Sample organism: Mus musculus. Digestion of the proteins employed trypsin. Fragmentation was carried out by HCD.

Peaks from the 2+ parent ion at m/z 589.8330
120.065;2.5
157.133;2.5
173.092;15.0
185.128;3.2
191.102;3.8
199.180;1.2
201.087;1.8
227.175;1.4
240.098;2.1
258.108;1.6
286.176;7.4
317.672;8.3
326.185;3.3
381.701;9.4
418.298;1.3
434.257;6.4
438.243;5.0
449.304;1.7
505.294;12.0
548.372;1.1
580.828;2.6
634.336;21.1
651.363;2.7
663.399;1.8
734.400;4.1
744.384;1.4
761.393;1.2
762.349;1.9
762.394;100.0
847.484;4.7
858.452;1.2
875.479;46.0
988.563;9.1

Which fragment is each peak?
120.065 is y1 | 157.133 is int LA-CO | 173.092 is y2-H2O | 185.128 is int LA | 191.102 is y2 | 199.180 is int IL-CO | 201.087 is int AE | 227.175 is int IL | 240.098 is int EQ-H2O | 258.108 is int EQ | 286.176 is y3-H2O | 434.257 is b1 | 505.294 is b2 | 580.828 is parent-H2O^2+ | 634.336 is b3 | 734.400 is a4 | 744.384 is b4-H2O | 762.394 is b4 | 847.484 is a5 | 858.452 is b5-NH3 | 875.479 is b5 | 988.563 is b6

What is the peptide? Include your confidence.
{"[+304.2071]-EAEQILAT": 0.99}

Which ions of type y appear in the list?
y1 and y2.

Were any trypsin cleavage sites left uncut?
There are none.